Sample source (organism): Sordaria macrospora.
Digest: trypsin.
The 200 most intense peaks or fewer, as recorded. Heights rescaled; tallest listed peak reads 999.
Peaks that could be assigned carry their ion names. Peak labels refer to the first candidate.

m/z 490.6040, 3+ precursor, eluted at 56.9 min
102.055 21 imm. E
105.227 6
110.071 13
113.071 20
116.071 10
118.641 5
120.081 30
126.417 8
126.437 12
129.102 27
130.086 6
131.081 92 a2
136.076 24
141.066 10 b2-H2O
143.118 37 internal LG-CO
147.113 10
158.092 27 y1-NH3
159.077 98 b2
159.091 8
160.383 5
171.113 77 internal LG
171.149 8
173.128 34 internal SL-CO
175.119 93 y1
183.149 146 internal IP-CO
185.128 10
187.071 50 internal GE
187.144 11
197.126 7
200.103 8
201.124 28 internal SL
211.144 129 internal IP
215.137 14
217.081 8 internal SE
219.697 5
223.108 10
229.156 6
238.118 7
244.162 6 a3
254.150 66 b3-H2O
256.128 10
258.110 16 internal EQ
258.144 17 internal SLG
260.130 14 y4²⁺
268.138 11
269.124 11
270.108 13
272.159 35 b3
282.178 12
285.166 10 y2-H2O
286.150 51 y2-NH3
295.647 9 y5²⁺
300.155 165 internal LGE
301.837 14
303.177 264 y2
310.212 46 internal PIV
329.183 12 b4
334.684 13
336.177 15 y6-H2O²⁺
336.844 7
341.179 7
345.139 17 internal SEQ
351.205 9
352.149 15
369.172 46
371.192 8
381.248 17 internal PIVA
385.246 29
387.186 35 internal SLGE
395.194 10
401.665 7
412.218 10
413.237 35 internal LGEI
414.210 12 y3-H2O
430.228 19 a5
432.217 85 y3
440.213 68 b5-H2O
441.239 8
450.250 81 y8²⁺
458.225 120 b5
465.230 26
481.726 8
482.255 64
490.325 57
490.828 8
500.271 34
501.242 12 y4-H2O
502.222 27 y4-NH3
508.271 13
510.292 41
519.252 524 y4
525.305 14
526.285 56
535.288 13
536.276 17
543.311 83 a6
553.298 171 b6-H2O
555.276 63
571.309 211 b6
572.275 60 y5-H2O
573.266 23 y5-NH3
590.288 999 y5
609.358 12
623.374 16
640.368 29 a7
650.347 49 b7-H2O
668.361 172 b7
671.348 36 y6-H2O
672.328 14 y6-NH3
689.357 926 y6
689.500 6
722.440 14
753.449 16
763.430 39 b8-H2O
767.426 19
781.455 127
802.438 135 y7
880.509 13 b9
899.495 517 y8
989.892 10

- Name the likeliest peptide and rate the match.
  ASLGEIPIVASEQR (confidence 99%)

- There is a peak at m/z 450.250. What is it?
  What appears at m/z 450.250 is y8²⁺, namely the last 8 residues (PIVASEQR), charge 2+.

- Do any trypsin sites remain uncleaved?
  No, none.

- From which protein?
  Coatomer subunit beta (SMACR_07343, A0A8S8ZH61), residues 477 to 490.

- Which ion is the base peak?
  m/z: 590.288 | Ion: y5 | Description: the last 5 residues (ASEQR), charge 1+